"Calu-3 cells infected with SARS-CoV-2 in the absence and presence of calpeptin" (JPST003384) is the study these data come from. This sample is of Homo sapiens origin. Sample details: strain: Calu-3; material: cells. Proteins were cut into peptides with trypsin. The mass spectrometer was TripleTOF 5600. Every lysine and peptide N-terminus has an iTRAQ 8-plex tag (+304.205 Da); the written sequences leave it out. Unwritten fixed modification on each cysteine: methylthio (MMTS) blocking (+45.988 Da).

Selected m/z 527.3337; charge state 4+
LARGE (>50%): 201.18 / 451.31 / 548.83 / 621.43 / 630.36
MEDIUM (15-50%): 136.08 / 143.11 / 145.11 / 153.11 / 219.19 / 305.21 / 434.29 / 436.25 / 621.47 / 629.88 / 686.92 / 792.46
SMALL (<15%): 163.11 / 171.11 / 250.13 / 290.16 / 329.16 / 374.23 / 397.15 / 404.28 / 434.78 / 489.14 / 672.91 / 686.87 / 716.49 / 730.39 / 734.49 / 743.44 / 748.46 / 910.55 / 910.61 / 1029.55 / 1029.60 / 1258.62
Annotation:
451.31 → y1+ +K
621.43 → y3+ +GL
734.49 → y4+ +L
436.25 → b1+ +M
434.78 → b2++ +K
548.83 → b4++ +LD
630.36 → b5++ +Y
686.92 → b6++ +I
743.44 → b7++ +L
434.29 → y1-NH3+
716.49 → y4-H2O+
171.11 → int LG
136.08 → Imm-Y
305.21 → cleaved tag
Assignment: MKLDYILGLK
Confidence in the match: 0.99
Not ruled out: none in contention
Chemical formula: C77[13C]21H168N21[15N]3O23S | Calculated mass: 2105.3050 Da | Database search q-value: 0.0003 | Protein match: Small ribosomal subunit protein uS4 (RPS9, P46781)